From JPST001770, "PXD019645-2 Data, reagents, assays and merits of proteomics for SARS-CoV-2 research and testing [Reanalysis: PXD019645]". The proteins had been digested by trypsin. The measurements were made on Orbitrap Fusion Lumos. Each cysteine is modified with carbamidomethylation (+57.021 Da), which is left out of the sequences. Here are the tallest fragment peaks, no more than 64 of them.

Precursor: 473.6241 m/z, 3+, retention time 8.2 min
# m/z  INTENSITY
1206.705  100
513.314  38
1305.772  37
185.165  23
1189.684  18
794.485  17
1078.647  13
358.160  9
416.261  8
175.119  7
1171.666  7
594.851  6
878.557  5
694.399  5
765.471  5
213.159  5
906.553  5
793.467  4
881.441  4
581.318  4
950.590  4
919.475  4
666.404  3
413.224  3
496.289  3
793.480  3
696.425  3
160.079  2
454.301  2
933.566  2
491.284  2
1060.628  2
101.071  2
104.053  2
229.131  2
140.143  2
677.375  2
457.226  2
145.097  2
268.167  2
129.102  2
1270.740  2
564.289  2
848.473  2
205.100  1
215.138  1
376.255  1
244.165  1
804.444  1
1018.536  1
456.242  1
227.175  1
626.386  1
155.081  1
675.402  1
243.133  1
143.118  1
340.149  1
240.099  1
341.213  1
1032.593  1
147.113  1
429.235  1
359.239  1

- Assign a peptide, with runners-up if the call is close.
  LVQQRPALPGLAR, secure, 99%

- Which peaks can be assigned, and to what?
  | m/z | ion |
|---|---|
| 175.119 | y1+ |
| 359.239 | y3+ |
| 416.261 | y4+ |
| 513.314 | y5+ |
| 794.485 | y8+ |
| 950.590 | y9+ |
| 1078.647 | y10+ |
| 1206.705 | y11+ |
| 1305.772 | y12+ |
| 213.159 | b2+ |
| 793.467 | b7+ |
| 906.553 | b8+ |
| 1060.628 | b10+ |
| 229.131 | y2-NH3+ |
| 496.289 | y5-NH3+ |
| 933.566 | y9-NH3+ |
| 1189.684 | y11-NH3+ |
| 185.165 | a2+ |
| 765.471 | a7+ |
| 878.557 | a8+ |
| 155.081 | internal PG |
| 268.167 | internal LPG |
| 413.224 | internal QQR |
| 101.071 | Imm-Q |

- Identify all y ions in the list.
  y1, y3, y4, y5, y8, y9, y10, y11 and y12.

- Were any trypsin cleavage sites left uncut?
  No missed cleavages.

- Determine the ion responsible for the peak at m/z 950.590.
  The ion observed at m/z 950.590 is y9+. It represents the last 9 residues (RPALPGLAR), charge 1+.

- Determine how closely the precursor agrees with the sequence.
  theoretical_mz=473.6245; error=-0.9 ppm.